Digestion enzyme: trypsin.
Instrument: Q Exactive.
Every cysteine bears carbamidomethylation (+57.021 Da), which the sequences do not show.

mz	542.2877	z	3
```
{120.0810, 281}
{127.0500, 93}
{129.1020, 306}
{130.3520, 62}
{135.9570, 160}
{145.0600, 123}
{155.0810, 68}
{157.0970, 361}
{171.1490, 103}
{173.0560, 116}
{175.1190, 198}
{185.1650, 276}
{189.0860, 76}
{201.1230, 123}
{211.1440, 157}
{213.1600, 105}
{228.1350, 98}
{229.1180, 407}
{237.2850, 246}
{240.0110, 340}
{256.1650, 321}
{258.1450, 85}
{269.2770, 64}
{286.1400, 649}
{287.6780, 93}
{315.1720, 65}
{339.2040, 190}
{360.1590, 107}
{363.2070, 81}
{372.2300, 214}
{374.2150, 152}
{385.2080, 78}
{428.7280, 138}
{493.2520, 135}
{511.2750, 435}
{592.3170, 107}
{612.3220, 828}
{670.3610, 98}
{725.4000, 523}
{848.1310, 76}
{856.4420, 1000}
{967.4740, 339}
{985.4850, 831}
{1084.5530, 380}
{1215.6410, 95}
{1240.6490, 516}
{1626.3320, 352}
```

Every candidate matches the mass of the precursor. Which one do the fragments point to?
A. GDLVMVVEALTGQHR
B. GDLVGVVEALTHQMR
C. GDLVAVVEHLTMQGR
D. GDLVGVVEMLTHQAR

Option: D; peptide: GDLVGVVEMLTHQAR. b and y ions that find a matching peak: 6 for A, 12 for B, 6 for C and 17 for D.

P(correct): 0.99
Fragment ions: 129.1020 internal-VG-CO, 145.0600 a2+, 157.0970 internal-VG, 173.0560 b2+, 175.1190 y1+, 185.1650 internal-LV-CO, 201.1230 internal-DL-CO, 213.1600 internal-LV, 229.1180 internal-DL, 256.1650 internal-VGV, 258.1450 a3+, 286.1400 b3+, 360.1590 internal-VEM, 363.2070 y6++, 374.2150 y3+, 385.2080 b4+, 428.7280 y7++, 493.2520 y8++, 511.2750 y4+, 592.3170 y10++, 612.3220 y5+, 670.3610 y12++, 725.4000 y6+, 856.4420 y7+, 967.4740 y8-H2O+, 985.4850 y8+, 1084.5530 y9+, 1240.6490 y11+